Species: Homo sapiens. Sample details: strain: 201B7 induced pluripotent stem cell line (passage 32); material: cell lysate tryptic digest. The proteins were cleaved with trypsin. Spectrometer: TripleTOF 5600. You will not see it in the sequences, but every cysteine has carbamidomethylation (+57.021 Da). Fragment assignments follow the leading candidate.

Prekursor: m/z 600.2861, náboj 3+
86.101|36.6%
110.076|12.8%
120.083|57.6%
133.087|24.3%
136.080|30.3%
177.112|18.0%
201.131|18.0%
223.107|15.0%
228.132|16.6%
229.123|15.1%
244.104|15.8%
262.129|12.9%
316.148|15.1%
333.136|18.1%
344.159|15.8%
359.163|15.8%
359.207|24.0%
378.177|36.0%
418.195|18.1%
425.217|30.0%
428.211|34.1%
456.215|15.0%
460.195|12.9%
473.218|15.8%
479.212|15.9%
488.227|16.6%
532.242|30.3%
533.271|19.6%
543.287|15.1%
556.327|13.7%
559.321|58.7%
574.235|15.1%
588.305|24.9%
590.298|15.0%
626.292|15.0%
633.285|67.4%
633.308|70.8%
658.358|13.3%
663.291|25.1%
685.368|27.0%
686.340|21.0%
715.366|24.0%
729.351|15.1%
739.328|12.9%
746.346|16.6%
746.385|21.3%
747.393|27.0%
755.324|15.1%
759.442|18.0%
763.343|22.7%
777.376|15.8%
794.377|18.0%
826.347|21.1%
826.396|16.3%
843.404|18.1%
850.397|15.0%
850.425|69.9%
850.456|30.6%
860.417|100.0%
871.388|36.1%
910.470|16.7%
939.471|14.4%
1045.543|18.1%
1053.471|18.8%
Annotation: y3 +NER 418.195, y4 +N 532.242, y5 +T 633.285, y6 +I 746.385, y7 +N 860.417, b4 479.212, b5 +F 626.292, b6 +E 755.324, b7 +A 826.347, b9 +IN 1053.471, y6-17 729.351, y7-17 843.404, a2 223.107, internal-SEV 316.148, internal-EAIN 428.211, immonium F 120.083
Peptide: YSEVFEAINITNNER
Chance of being right: 99%
Molecular formula: C78H119N21O28 | Calculated monoisotopic mass: 1797.8533 Da | Mass error: -9.4 ppm | Share of listed intensity explained: 30% | Backbone bonds with an ion: 9 of 14 | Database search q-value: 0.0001 | Organism: Homo sapiens